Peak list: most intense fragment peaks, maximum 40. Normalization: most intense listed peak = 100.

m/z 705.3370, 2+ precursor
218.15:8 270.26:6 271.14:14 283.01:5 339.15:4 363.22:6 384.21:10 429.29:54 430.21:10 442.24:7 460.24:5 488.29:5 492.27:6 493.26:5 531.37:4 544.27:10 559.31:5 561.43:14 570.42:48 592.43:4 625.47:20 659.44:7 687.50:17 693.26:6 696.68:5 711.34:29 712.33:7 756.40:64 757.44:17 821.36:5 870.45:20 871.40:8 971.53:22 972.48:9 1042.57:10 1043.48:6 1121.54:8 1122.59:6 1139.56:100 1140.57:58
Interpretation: AAQPATNPDDPNAK, probability 99%
Monoisotopic mass: 1408.6583 Da
Bonds covered: 9 of 13
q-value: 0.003
Measured neutral mass: 1408.659 Da
Specificity: one end was not made by the enzyme
Peak assignments:
y11	1139.56
y7	756.40
y11 isotope	1140.57
y4	429.29
y11 2+	570.42
y9	971.53
y12-H2O 2+	625.47
y8	870.45
y7 isotope	757.44
b3	271.14
y11-H2O 2+	561.43
y4 isotope	430.21
y5	544.27
y10	1042.57
y9 isotope	972.48
y8 isotope	871.40
y2	218.15
y11-H2O	1121.54
y6	659.44
y10 isotope	1043.48

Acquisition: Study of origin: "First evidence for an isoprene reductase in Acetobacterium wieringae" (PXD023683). Recorded for this sample: organism: enrichment culture (Acetobacterium wieringae and Comamonas sp.); material: cells; medium: H2/bicarbonate minimal medium; treatment: no isoprene; time: 10 days. The enzyme used for digestion was trypsin. Note that the data were acquired on Orbitrap Fusion Lumos with HCD fragmentation. Fragment tolerance: 0.5 m/z.